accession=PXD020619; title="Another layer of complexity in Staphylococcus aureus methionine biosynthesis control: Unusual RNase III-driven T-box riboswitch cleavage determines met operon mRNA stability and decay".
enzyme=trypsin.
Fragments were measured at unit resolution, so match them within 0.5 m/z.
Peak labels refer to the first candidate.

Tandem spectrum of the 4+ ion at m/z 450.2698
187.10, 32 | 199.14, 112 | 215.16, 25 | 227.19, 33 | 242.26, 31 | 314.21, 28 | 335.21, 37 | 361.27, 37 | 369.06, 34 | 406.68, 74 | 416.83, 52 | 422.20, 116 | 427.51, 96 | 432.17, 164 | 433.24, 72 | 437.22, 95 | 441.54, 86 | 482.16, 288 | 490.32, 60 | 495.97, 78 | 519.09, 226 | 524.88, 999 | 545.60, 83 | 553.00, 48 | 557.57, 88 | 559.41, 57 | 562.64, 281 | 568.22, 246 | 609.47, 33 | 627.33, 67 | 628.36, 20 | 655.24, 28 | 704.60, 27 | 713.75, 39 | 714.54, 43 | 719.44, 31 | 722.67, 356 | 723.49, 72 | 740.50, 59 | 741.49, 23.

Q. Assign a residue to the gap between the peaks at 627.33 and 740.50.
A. Between the peaks lies a gap of 113.17, matching leucine or isoleucine (L/I), for which the residue mass is 113.08.

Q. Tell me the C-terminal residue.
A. Lysine, i.e. K.

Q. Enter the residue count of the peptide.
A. The peptide has 15 residues.

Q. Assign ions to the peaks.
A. y3 at 361.27, y4 at 490.32, y5 at 627.33, y6 at 740.50, y7^2 at 427.51, y8^2 at 495.97, y9^2 at 553.00, y12^2 at 722.67, y12^3 at 482.16, y13^3 at 524.88, y14^3 at 562.64, b2 at 227.19, b11^3 at 437.22, b12^2 at 719.44, a2 at 199.14, y5 M+1 at 628.36, y6 M+1 at 741.49

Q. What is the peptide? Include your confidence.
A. LIKPELNHLIHELTK
Estimated probability: 99%
Competing matches: n/a

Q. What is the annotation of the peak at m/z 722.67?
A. mz=722.67; ion=y12^2; description=the last 12 residues (PELNHLIHELTK), charge 2+

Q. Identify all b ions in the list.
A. b2, b11 and b12.

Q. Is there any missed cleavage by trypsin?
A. No missed sites.

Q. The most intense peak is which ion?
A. It is y13^3 at m/z 524.88: the last 13 residues (KPELNHLIHELTK), charge 3+.